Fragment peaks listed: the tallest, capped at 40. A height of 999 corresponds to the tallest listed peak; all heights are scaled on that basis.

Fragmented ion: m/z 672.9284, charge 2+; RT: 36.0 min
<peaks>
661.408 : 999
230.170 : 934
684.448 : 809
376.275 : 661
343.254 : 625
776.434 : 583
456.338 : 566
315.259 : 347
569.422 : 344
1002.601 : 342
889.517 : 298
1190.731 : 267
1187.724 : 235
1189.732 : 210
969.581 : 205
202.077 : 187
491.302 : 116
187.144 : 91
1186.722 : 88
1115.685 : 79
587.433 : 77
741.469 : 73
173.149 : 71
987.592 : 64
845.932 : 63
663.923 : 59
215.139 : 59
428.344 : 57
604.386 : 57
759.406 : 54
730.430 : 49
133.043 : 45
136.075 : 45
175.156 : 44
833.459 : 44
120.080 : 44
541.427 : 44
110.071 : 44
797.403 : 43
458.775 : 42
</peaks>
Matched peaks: 376.28 y1+; 491.30 y2+; 604.39 y3+; 661.41 y4+; 776.43 y5+; 889.52 y6+; 1002.60 y7+; 343.25 b1+; 456.34 b2+; 569.42 b3+; 684.45 b4+; 741.47 b5+; 969.58 b7+; 759.41 y5-NH3+; 315.26 a1+; 428.34 a2+; 541.43 a3+; 663.92 precursor-H2O++; 230.17 tag ion
Call: [+229.1629]-ILLN[+0.9840]GIDK[+229.1629] [toss-up, 50%]; [+229.1629]-LLLN[+0.9840]GIDK[+229.1629] [toss-up, 50%]
Mass alone cannot separate the I and L versions.
Precursor neutral mass: 1343.842 Da

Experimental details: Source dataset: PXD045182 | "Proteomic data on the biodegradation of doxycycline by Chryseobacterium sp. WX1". Species: Chryseobacterium sp. P567. Sample details: strain: WX1; material: cells; time: 24 h; medium: doxycycline degradation medium. Digest: trypsin. Acquisition: HCD on Orbitrap Exploris 480.